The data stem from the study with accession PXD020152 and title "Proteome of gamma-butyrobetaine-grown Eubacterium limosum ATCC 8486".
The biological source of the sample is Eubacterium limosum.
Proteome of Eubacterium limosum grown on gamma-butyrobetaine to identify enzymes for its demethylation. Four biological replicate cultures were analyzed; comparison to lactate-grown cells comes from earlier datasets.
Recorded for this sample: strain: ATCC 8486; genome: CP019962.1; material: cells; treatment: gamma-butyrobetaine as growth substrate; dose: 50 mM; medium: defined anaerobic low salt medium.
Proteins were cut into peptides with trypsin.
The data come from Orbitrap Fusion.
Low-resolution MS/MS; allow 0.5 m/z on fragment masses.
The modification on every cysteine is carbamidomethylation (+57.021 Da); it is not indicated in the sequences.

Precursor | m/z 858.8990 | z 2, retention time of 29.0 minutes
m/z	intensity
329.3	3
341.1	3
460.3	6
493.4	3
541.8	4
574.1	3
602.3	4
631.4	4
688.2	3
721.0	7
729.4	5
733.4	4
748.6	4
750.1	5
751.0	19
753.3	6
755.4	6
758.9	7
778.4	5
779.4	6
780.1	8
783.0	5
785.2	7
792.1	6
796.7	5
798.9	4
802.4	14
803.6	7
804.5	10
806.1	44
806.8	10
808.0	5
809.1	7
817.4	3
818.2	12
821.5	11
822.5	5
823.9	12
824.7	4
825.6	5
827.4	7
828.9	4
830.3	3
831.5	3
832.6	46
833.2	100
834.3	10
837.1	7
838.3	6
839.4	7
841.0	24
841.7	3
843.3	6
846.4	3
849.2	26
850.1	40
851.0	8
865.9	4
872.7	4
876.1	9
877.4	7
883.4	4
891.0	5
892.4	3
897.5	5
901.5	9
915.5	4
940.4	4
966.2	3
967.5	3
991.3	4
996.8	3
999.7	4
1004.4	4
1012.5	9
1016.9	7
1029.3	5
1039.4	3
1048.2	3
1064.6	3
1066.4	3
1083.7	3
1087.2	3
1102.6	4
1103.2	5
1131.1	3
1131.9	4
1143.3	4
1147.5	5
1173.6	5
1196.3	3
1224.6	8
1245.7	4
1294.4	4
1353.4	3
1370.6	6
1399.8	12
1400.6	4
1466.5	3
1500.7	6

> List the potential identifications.
SLYECYVNGGNLEAK 99%

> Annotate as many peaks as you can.
  460.3 y4
  493.4 b4
  631.4 y6
  802.4 y8
  803.6 y8 isotope
  850.1 parent-H2O++
  883.4 y9-H2O
  897.5 b7-H2O
  901.5 y9
  915.5 b7
  1012.5 b8-NH3
  1029.3 b8
  1064.6 y10
  1143.3 b10
  1224.6 y11
  1370.6 b12

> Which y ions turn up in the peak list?
y4, y6, y8, y9, y10 and y11.